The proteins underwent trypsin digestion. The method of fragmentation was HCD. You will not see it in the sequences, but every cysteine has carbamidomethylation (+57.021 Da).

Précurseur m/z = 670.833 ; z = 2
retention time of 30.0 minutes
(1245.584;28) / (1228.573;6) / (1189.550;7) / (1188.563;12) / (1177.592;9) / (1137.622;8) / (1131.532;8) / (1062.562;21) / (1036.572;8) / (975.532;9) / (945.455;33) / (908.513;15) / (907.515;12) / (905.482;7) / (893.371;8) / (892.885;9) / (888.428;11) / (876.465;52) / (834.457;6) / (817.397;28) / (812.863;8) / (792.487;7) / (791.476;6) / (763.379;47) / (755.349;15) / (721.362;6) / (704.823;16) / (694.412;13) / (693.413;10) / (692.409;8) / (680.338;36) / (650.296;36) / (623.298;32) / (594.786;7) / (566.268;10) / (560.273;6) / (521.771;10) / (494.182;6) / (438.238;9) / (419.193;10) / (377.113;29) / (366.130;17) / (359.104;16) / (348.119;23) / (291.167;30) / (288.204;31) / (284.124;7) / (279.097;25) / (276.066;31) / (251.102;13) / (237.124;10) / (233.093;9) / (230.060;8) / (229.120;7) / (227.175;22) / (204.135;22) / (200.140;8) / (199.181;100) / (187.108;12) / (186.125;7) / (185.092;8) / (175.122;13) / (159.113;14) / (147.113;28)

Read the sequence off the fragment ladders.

The precursor's neutral mass is 1339.651 Da, given m/z 670.833 and charge 2+.

y ladder from the C-terminus, baseline water + proton = 19.018:
y1 175.122: +156.104 = R
y2 288.204: +113.082 = L/I
y? 650.296: +362.092 = a gap that this step does not resolve
y? 763.379: +113.083 = L/I
y? 876.465: +113.086 = L/I
y? 975.532: +99.067 = V
y? 1062.562: +87.030 = S
y? 1177.592: +115.030 = D
Final y -> MH+: 163.07 = Y

The b series is read from the N-terminus and starts from a proton (1.007):
b2 279.097: +278.090 = tentatively D + Y, or F + M, or M + M(+15.99), order unknown
b3 366.130: +87.033 = S

Reading, N- to C-terminus: YDSVLL<362.092>LR (unresolved stretches are given as masses). I and L are not distinguished.

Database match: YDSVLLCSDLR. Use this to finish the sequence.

C[Carbamidomethyl]SD weighs 362.090, for the gap of 362.092.
Its calculated mass is 1339.644 Da, and the precursor gives 1339.651.

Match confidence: high
Peak assignments: 175.122 [y1], 251.102 [a2], 279.097 [b2], 288.204 [y2], 348.119 [b3-H2O], 366.130 [b3], 560.273 [b5-H2O], 650.296 [y5], 763.379 [y6], 876.465 [y7], 975.532 [y8], 1062.562 [y9], 1177.592 [y10]
Likely also present: IICDTYGGWGAHGGGAFSGK (3+, m/z 670.98): 147.113 [y1], 204.135 [y2], 227.175 [b2], 291.167 [y3], 438.238 [y4], 680.338 [y8], 817.397 [y9], 945.455 [y11], 1131.532 [y12], 1188.563 [y13], 1245.584 [y14]